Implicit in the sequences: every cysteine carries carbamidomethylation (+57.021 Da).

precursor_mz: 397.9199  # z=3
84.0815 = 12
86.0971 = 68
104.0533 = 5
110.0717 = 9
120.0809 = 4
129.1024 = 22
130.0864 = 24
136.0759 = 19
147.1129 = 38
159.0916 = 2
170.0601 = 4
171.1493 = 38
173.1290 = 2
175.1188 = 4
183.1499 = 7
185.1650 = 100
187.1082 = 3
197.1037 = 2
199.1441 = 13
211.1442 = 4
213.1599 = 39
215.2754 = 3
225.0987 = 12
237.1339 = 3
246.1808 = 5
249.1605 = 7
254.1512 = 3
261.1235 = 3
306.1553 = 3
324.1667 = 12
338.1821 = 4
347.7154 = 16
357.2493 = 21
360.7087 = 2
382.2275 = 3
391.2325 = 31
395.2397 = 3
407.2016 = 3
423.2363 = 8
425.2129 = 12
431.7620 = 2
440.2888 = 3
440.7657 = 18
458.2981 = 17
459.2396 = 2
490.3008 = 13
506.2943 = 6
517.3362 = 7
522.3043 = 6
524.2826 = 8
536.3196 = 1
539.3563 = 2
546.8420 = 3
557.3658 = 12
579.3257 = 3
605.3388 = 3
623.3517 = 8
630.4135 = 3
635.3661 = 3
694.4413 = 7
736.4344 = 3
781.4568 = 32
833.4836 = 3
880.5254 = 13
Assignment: VLVVSHVTPIK
Certainty: very high
Theoretical neutral mass: 1190.7387 Da
Explained intensity: 83%
Backbone bonds with an ion: 9 of 10
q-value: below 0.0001
Protein: Bifunctional protein (Ribonuclease H/phosphoglycerate mutase) (FRAAL2221, Q0RNL6)
Taxon: Frankia alni
Neutral mass: 1190.738 Da
Residues the ladder does not order: P9-I10
Annotated peaks:
- 185.1650: a2
- 86.0971: imm. L/I
- 213.1599: b2
- 171.1493: int. VV-CO
- 147.1129: y1
- 781.4568: y7
- 391.2325: y7^2
- 130.0864: y1-NH3
- 129.1024: y1-H2O
- 357.2493: y3
- 440.7657: y8^2
- 458.2981: y4
- 347.7154: y6^2
- 490.3008: y9^2
- 199.1441: int. VV
- 880.5254: y8
- 557.3658: y5
- 225.0987: int. SH
- 425.2129: int. SHVT
- 324.1667: int. VSH
- 84.0815: imm. K-NH3
- 110.0717: imm. H
- 423.2363: int. VVSH
- 183.1499: int. PI-CO
- 211.1442: int. PI
- 338.1821: int. HVT
- 237.1339: int. HV
- 382.2275: y7-H2O^2
- 440.2888: y4-H2O
- 306.1553: int. VSH-H2O
- 546.8420: y10^2
- 187.1082: int. VS
- 197.1037: int. SH-CO
- 431.7620: y8-H2O^2
- 539.3563: y5-H2O

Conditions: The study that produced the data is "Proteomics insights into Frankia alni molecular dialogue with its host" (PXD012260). Sample organism: Frankia alni ACN14a. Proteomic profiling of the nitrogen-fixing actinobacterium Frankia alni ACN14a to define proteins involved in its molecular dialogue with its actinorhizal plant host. Sample details: strain: ACN14a. The protein sample was treated with trypsin for digestion. The measurements were made on Q Exactive.